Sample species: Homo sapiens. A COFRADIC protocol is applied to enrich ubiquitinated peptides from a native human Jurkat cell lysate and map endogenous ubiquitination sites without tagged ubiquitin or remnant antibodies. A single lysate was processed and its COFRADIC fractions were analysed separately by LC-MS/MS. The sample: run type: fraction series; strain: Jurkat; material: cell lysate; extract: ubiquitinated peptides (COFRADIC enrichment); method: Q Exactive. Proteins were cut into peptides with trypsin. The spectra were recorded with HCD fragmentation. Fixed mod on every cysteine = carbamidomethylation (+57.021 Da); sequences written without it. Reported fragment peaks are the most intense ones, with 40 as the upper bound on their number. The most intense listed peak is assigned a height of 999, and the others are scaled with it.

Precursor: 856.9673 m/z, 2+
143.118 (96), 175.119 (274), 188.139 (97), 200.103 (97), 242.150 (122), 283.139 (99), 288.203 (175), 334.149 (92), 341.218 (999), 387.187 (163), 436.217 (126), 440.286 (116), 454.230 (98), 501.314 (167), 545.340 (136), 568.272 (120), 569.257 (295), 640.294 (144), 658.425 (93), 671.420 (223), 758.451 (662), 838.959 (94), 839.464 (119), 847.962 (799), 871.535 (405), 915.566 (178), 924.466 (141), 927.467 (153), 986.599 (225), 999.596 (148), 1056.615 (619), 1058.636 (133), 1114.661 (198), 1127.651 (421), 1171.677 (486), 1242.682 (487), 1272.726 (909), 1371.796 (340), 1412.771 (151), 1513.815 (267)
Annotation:
- 143.118: K(ac) immonium
- 175.119: y1
- 200.103: b2
- 242.150: int QI
- 283.139: b3-H2O
- 288.203: y2
- 387.187: int TK(ac)D
- 440.286: int LNVL
- 454.230: b4-NH3
- 501.314: y4
- 568.272: b5-H2O
- 569.257: b5-NH3
- 640.294: b6-NH3
- 671.420: y6
- 758.451: y7
- 847.962: precursor-H2O(2+)
- 871.535: y8
- 999.596: y9
- 1056.615: y10
- 1127.651: y11
- 1242.682: y12
Proposed sequence: QATK(ac)DAGQISGLNVLR
Chance of being right: 0.98
Lower-ranked matches: nothing close
Modifications: acetylation on K4
Molecular formula: C72H125N23O25
Calculated monoisotopic mass: 1711.9217 Da
Precursor mass error: -1.0 ppm
Explained intensity: 54%
Protein match: Stress-70 protein, mitochondrial (HSPA9, P38646)
Organism: Homo sapiens
Observed mass: 1711.920 Da
Residues whose order the peaks leave open: Q1-A2, T3-K4, G11-L12, N13-V14